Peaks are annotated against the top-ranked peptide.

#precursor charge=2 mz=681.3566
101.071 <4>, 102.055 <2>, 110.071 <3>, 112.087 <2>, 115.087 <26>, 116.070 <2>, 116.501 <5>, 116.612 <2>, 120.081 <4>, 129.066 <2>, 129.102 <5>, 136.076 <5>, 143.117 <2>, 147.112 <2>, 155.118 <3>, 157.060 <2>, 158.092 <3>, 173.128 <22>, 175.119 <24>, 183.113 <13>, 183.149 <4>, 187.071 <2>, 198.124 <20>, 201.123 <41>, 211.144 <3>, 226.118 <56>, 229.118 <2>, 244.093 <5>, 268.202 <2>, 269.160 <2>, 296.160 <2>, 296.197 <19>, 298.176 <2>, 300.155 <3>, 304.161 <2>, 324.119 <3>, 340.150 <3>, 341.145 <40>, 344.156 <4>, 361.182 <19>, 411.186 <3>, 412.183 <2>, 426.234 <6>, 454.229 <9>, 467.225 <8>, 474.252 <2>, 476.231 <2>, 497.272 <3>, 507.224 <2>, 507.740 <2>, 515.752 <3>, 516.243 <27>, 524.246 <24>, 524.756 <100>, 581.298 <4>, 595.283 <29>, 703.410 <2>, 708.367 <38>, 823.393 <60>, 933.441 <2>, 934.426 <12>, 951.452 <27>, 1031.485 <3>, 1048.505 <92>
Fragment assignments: y1 +R 175.119 | y2 +E 304.161 | y3 +G 361.182 | y4 +Y 524.246 | y5 +A 595.283 | y6 +L 708.367 | y7 +D 823.393 | y8 +Q 951.452 | y8++ 476.231 | y9 +P 1048.505 | y9++ 524.756 | y10++ +I 581.298 | b2 +LS 201.123 | y1-NH3 158.092 | y3-NH3 344.156 | y4-NH3 507.224 | y8-H2O 933.441 | y8-NH3 934.426 | y8-H2O++ 467.225 | y9-NH3 1031.485 | y9-H2O++ 515.752 | y9-NH3++ 516.243 | b2-H2O 183.113 | b3-H2O 296.197 | a2 173.128 | internal-IP-CO 183.149 | internal-GE 187.071 | internal-PQ-CO 198.124 | internal-IP 211.144 | internal-PQ 226.118 | internal-DL 229.118 | internal-QD 244.093 | internal-SIP 298.176 | internal-DLA 300.155 | internal-PQD 341.145 | internal-SIPQ 426.234 | internal-IPQD 454.229 | imm(Q) 101.071 | imm(E) 102.055 | imm(R-NH3) 112.087 | imm(Y) 136.076
Sequences that fit:
1. LSIPQDLAYGER - very high, 99%
Mods: none | Formula: C60H96N16O20 | Precursor mass error: -0.0 ppm | Cleavages seen: 10 of 11 | Organism: Aliivibrio salmonicida | Measured neutral mass: 1360.699 Da | Stretches of unproven order: L1-S2

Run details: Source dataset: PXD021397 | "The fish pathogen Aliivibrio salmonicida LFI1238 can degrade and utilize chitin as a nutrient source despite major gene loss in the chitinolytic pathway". Sampled organism(s): Aliivibrio salmonicida LFI1238. Recorded for this sample: strain: LFI1238; medium: minimal medium with 1% beta-chitin as sole carbon source; time: mid-exponential phase. Enzyme: trypsin. Spectra were recorded on Q Exactive using HCD fragmentation.